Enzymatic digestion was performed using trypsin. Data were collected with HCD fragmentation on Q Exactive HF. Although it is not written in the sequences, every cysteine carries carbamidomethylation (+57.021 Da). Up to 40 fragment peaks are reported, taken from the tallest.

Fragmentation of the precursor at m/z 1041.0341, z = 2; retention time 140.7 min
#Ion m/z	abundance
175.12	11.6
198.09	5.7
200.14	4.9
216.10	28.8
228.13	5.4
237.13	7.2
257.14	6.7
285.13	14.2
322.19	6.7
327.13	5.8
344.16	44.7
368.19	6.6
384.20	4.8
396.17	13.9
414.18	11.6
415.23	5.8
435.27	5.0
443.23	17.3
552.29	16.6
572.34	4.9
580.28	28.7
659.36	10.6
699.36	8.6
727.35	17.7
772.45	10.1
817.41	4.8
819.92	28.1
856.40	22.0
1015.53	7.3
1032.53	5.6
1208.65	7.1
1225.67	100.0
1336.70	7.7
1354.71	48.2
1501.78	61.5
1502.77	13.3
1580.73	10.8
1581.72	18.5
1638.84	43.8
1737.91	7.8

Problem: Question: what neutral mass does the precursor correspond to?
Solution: It is 2080.054 Da, since (m/z − 1.00728) × 2 gives that value.

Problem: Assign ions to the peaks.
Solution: 175.12 y1+, 322.19 y2+, 435.27 y3+, 572.34 y4+, 659.36 y5+, 772.45 y6+, 1015.53 y8+, 1225.67 y10+, 1354.71 y11+, 1501.78 y12+, 1638.84 y13+, 819.92 y13++, 1737.91 y14+, 216.10 b2+, 344.16 b3+, 443.23 b4+, 580.28 b5+, 727.35 b6+, 856.40 b7+, 1208.65 y10-NH3+, 1336.70 y11-H2O+, 198.09 b2-H2O+, 327.13 b3-NH3+, 415.23 a4+, 552.29 a5+, 699.36 a6+, 1032.53 parent-NH3++, 200.14 QV-CO internal, 228.13 QV internal, 237.13 VH internal, 257.14 HF-CO internal, 285.13 HF internal, 384.20 VHF internal, 396.17 HFE-H2O internal, 414.18 HFE internal

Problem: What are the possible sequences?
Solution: SQQVHFEPLNEISHIFR
Confidence in the match: confident

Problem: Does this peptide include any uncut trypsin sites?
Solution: The peptide contains none.